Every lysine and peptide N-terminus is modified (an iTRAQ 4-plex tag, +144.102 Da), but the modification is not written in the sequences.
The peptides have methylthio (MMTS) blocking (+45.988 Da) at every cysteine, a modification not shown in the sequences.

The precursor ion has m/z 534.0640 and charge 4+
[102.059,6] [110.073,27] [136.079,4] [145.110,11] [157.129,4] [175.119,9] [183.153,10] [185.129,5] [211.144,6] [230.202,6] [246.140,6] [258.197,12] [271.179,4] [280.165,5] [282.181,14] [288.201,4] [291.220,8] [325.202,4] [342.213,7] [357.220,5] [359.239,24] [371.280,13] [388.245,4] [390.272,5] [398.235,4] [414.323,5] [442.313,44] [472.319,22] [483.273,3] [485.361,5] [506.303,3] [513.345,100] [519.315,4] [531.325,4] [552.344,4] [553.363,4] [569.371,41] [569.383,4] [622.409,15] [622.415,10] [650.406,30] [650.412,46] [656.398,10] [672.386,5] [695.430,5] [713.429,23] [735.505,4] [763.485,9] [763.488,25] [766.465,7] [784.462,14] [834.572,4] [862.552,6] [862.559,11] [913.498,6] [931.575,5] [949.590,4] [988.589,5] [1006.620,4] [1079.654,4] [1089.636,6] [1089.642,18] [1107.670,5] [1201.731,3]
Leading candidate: ILAAHLVSGTLEAGSPIAIR
Probability correct: 0.50
Other contenders: IIAAHLVSGTLEAGSPIAIR, probability 0.50
Neutral mass: 2132.227 Da
Interpreted peaks for the leading candidate:
[102.059,6] [?] [110.073,27] [Imm-H] [136.079,4] [?] [145.110,11] [tag ion] [157.129,4] [?] [175.119,9] [y(1)] [183.153,10] [?] [185.129,5] [internal LA] [211.144,6] [internal PI] [230.202,6] [a(1)] [246.140,6] [?] [258.197,12] [b(1)] [271.179,4] [y(2)-NH3] [280.165,5] [?] [282.181,14] [internal PIA] [288.201,4] [y(2)] [291.220,8] [?] [325.202,4] [?] [342.213,7] [y(3)-NH3] [357.220,5] [y(7)^2] [359.239,24] [y(3)] [371.280,13] [b(2)] [388.245,4] [?] [390.272,5] [?] [398.235,4] [?] [414.323,5] [a(3)] [442.313,44] [b(3)] [472.319,22] [y(4)] [483.273,3] [?] [485.361,5] [?] [506.303,3] [?] [513.345,100] [b(4)] [519.315,4] [?] [531.325,4] [?] [552.344,4] [y(5)-NH3] [553.363,4] [?] [569.371,41] [?] [569.383,4] [y(5)] [622.409,15] [?] [622.415,10] [a(5)] [650.406,30] [?] [650.412,46] [b(5)] [656.398,10] [y(6)] [672.386,5] [?] [695.430,5] [y(7)-H2O] [713.429,23] [y(7)] [735.505,4] [?] [763.485,9] [?] [763.488,25] [b(6)] [766.465,7] [y(8)-H2O] [784.462,14] [y(8)] [834.572,4] [?] [862.552,6] [?] [862.559,11] [b(7)] [913.498,6] [y(9)] [931.575,5] [b(8)-H2O] [949.590,4] [b(8)] [988.589,5] [b(9)-H2O] [1006.620,4] [b(9)] [1079.654,4] [?] [1089.636,6] [?] [1089.642,18] [b(10)-H2O] [1107.670,5] [b(10)] [1201.731,3] [?]

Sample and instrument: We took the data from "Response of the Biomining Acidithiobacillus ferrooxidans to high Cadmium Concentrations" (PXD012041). The material is from Acidithiobacillus ferrooxidans ATCC 53993. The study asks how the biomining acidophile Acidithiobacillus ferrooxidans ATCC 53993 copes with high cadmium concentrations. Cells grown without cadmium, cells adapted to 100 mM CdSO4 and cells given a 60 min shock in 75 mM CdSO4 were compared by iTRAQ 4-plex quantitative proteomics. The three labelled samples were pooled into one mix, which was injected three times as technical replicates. The peptides come from proteins digested with trypsin. What were the spectra measured on? TripleTOF 5600.